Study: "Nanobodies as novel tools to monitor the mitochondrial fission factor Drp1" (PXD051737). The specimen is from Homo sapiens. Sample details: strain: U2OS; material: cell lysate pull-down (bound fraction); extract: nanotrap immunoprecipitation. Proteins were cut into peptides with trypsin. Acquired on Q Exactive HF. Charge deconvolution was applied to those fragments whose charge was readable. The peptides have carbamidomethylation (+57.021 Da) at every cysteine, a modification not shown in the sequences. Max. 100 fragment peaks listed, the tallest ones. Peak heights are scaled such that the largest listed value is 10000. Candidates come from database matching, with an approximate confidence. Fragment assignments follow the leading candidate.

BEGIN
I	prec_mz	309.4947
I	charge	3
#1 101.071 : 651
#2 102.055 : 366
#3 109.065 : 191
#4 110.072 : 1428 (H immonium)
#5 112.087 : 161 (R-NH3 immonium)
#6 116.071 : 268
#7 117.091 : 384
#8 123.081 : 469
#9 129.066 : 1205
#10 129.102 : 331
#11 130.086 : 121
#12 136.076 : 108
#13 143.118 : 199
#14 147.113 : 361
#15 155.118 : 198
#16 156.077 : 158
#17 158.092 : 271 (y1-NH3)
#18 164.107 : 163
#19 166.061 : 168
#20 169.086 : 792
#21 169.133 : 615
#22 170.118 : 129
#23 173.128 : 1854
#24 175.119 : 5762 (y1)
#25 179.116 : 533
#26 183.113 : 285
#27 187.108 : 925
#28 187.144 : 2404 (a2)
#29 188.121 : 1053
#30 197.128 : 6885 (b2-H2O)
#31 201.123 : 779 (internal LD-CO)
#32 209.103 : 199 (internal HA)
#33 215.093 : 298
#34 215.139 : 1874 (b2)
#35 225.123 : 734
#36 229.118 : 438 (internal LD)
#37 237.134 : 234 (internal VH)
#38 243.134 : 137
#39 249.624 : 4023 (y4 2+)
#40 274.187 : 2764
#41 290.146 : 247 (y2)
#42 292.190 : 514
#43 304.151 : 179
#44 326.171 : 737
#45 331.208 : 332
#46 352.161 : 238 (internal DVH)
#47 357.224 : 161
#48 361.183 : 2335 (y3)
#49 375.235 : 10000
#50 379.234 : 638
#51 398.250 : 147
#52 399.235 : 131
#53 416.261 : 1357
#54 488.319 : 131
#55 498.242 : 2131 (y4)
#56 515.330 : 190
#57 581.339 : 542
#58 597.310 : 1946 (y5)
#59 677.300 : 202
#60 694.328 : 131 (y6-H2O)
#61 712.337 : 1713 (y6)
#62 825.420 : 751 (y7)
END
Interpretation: TLDVHADR 0.99
Modifications: none
Monoisotopic mass: 925.4617 Da
Precursor mass error: +0.6 ppm
Bonds covered: 7 of 7
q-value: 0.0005
Protein: AMP deaminase 2 (AMPD2, Q01433)
Location: 420-427
Protein's organism: Homo sapiens
Observed mass: 925.462 Da
Cleavage: one end was not made by the enzyme
Order not fixed by the main ion series: none